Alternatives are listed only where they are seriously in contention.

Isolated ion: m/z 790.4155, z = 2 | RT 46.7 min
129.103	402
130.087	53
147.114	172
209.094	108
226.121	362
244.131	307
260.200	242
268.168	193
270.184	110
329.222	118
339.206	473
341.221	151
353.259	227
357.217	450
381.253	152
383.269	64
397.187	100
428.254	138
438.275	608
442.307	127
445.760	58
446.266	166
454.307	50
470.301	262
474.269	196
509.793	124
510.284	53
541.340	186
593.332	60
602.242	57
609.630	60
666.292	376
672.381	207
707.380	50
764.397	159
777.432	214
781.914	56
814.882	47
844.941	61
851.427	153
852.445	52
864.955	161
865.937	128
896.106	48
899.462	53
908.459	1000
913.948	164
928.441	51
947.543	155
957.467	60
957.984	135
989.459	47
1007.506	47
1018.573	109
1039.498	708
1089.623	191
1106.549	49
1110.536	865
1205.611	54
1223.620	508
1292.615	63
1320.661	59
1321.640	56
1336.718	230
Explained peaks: y1-H2O 129.10; y1-NH3 130.09; y1 147.11; b2-H2O 226.12; b2 244.13; y2 260.20; a3 329.22; b3-H2O 339.21; b3 357.22; y4-H2O 428.25; a4 442.31; y4 446.27; b4 470.30; b5 541.34; y5 593.33; b6 672.38; y6 707.38; y7 764.40; y8 851.43; y9 908.46; y10 1039.50; y11 1110.54; y12-H2O 1205.61; y12 1223.62; y13 1336.72
Peptide candidates:
1. DKLLAMGSGNFGEIK, 0.99
PTMs: none
Calculated mass: 1578.8076 Da
Backbone bonds with an ion: 12 of 14
Measured neutral mass: 1578.816 Da

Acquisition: Derived from Homo sapiens. Protease: trypsin. Precursor fragmentation: HCD.